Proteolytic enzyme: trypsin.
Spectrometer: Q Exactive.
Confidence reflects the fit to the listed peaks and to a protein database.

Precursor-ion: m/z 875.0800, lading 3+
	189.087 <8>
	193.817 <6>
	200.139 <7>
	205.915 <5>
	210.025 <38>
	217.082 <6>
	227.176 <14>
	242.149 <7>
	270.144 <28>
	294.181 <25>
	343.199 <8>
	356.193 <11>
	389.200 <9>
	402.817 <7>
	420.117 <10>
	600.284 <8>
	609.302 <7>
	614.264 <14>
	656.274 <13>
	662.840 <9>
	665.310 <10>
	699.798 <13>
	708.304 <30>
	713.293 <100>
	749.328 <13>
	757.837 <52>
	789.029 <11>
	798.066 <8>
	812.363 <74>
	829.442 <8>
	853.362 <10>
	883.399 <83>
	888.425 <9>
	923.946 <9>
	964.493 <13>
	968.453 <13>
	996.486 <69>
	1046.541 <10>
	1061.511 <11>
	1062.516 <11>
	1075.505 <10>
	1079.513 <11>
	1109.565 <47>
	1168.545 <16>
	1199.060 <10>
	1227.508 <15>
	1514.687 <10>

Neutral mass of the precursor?
2622.218 Da, obtained as 3 × (m/z − 1.00728).

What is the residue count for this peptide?
Peptide length = 23 residues.

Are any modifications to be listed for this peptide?
Yes, this peptide carries carbamidomethylation on C5 and carbamidomethylation on C20.

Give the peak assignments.
m/z 189.087: b2
m/z 227.176: LL internal
m/z 270.144: b3-H2O
m/z 294.181: y2
m/z 389.200: b4
m/z 420.117: GSC(cam)D internal
m/z 656.274: y5
m/z 699.798: b12-NH3^2
m/z 708.304: b12^2
m/z 713.293: y6
m/z 749.328: b13-NH3^2
m/z 757.837: b13^2
m/z 812.363: y7
m/z 883.399: y8
m/z 923.946: y16^2
m/z 996.486: y9
m/z 1109.565: y10
m/z 1168.545: y20^2
m/z 1514.687: b13

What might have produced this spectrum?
{"STVTC(cam)LDWHSNNVLLAVGSC(cam)DFK": "99%"}

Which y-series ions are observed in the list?
y2, y5, y6, y7, y8, y9, y10, y16 and y20.